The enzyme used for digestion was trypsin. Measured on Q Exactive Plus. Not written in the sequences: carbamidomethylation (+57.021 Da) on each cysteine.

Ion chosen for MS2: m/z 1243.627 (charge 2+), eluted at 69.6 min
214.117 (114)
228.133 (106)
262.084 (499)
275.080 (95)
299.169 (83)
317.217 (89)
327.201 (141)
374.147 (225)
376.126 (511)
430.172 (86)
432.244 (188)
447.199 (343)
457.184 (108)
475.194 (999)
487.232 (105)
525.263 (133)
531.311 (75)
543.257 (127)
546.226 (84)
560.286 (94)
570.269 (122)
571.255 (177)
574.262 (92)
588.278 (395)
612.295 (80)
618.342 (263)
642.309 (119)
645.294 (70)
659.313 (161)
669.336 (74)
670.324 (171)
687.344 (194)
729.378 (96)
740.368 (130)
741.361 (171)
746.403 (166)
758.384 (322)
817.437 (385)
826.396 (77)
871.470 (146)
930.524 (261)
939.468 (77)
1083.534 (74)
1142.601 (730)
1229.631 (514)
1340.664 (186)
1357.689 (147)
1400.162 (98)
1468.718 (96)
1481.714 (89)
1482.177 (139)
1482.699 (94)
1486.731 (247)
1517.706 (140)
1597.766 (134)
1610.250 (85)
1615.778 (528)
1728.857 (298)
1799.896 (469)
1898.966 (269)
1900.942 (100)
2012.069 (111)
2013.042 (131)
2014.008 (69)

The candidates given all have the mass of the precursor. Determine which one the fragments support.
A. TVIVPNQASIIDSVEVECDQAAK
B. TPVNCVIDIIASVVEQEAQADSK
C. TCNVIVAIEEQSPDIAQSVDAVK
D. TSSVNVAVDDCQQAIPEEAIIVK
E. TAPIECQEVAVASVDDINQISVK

Chosen: C (TCNVIVAIEEQSPDIAQSVDAVK). Looking at matched b and y ions, we get 0 for A, 0 for B, 22 for C, 2 for D and 0 for E.

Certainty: very strong
Peaks accounted for: [(475.194, "b4"), (1142.601, "y11"), (1615.778, "y15"), (1229.631, "y12"), (376.126, "b3"), (262.084, "b2"), (1799.896, "y17"), (588.278, "b5"), (817.437, "y8"), (447.199, "a4"), (758.384, "b7"), (1728.857, "y16"), (1898.966, "y18"), (618.342, "y6"), (930.524, "y9"), (1486.731, "y14"), (374.147, "int(CNV)"), (687.344, "b6"), (432.244, "y4"), (1340.664, "y13-NH3"), (571.255, "b5-NH3"), (670.324, "b6-NH3"), (741.361, "b7-NH3"), (746.403, "y7"), (1357.689, "y13"), (871.470, "b8"), (327.201, "int(NVI)"), (1597.766, "y15-H2O"), (525.263, "int(PDIAQ)"), (740.368, "b7-H2O"), (570.269, "b5-H2O"), (214.117, "int(NV)"), (457.184, "b4-H2O"), (487.232, "int(CNVI)"), (1468.718, "y14-H2O"), (729.378, "y7-NH3"), (275.080, "int(CN)"), (560.286, "a5"), (317.217, "y3"), (612.295, "int(PDIAQS)"), (531.311, "y5"), (669.336, "b6-H2O")]